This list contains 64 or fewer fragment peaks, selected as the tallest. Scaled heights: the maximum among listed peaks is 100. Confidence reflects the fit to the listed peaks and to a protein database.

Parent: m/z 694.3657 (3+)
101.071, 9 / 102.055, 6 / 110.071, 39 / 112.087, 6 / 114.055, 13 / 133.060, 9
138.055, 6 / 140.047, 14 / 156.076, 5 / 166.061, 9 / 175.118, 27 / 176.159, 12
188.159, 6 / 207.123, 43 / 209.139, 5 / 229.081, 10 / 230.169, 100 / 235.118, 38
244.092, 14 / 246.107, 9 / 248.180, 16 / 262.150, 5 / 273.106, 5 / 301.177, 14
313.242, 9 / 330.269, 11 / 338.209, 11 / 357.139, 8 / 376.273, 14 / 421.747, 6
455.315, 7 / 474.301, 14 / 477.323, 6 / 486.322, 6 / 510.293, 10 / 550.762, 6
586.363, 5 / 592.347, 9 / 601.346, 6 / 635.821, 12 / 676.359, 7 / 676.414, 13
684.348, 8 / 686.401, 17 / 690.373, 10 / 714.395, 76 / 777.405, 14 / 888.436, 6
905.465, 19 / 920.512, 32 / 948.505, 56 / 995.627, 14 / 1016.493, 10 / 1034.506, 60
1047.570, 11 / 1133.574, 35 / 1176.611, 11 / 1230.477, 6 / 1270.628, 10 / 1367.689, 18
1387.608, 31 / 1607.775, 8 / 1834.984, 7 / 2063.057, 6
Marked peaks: 175.118 is y(1) | 262.150 is y(2) | 474.301 is y(4) | 690.373 is y(6) | 777.405 is y(7) | 905.465 is y(8) | 1034.506 is y(9) | 1133.574 is y(10) | 1270.628 is y(11) | 635.821 is y(11)++ | 1367.689 is y(12) | 684.348 is y(12)++ | 114.055 is b(1) | 229.081 is b(2) | 357.139 is b(3) | 714.395 is b(4) | 948.505 is b(6) | 1047.570 is b(7) | 1176.611 is b(8) | 1607.775 is b(12) | 888.436 is y(8)-NH3 | 1016.493 is y(9)-H2O | 1834.984 is y(14)-H2O | 686.401 is a(4) | 920.512 is a(6) | 207.123 is int(PH-CO) | 235.118 is int(PH) | 244.092 is int(DQ) | 455.315 is int(K[TMT6plex]P) | 486.322 is int(QK[TMT6plex]) | 601.346 is int(DQK[TMT6plex]) | 101.071 is Imm-Q | 102.055 is Imm-E | 110.071 is Imm-H | 112.087 is Imm-R-NH3 | 230.169 is whole tag
Possible peptides:
1. [Acetyl]-ADQK[TMT6plex]PHVEQSSEVLSR (very strong, 99%)
Modifications: acetylation on the N-terminus and a TMT 6/10/11-plex tag on K4 | Formula: C85[13C]4H146N25[15N]O31 | Share of listed intensity explained: 74% | Backbone bonds with an ion: 13 of 15 | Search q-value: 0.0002 | Measured neutral mass: 2080.075 Da | Residues whose order the peaks leave open: S11-E12, V13-L14

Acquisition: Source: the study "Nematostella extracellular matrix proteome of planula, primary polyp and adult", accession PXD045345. In terms of species, the sample is from Nematostella vectensis. Sample conditions: material: decellularized mesoglea (extracellular matrix). Cleavage enzyme: trypsin. Instrument for these spectra: Q Exactive.